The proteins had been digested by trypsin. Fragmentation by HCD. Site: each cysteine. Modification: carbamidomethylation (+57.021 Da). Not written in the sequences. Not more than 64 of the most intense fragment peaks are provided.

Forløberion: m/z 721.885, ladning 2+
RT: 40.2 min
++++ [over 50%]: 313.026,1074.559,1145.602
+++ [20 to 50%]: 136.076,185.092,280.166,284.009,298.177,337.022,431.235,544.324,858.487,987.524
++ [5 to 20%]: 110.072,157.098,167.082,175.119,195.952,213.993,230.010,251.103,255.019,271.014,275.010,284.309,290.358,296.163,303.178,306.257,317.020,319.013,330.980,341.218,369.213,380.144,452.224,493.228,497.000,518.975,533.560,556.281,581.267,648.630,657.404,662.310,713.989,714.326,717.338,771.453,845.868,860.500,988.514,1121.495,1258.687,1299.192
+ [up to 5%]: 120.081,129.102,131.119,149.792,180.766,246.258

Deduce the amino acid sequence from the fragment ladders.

The precursor, m/z 721.885 with charge state 2+, has neutral mass 1441.755 Da.

The y ladder begins at 19.018 (water plus a proton) and is read from the C-terminus:
y1 175.119: +156.101 = R
y2 303.178: +128.059 = Q
y3 431.235: +128.057 = Q
y4 544.324: +113.089 = L/I
y5 657.404: +113.080 = L/I
y6 771.453: +114.049 = N
y7 858.487: +87.034 = S
y8 987.524: +129.037 = E
y9 1074.559: +87.035 = S
y10 1145.602: +71.043 = A
y11 1258.687: +113.085 = L/I
Beyond the last y ion, up to the whole peptide (MH+): 184.08 = possibly P + S

b fragments, read from the N-terminus, starting with one proton (1.007):
b2 185.092: +184.085 = possibly P + S
b3 298.177: +113.085 = L/I
b4 369.213: +71.036 = A

Together the steps give [gap 184.085]LASESNLLQQR, with each open stretch written as its mass. I and L are not distinguished.

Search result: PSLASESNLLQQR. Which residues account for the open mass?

Gap 184.085 -> PS (184.085)
Whole peptide: calculated 1441.753 Da, measured 1441.755.

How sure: 0.99
Matched peaks: [(175.119, "y1"), (303.178, "y2"), (431.235, "y3"), (544.324, "y4"), (657.404, "y5"), (771.453, "y6"), (858.487, "y7"), (987.524, "y8"), (1074.559, "y9"), (1145.602, "y10"), (1258.687, "y11"), (185.092, "b2"), (298.177, "b3"), (369.213, "b4"), (167.082, "b2-H2O"), (280.166, "b3-H2O"), (157.098, "a2"), (341.218, "a4")]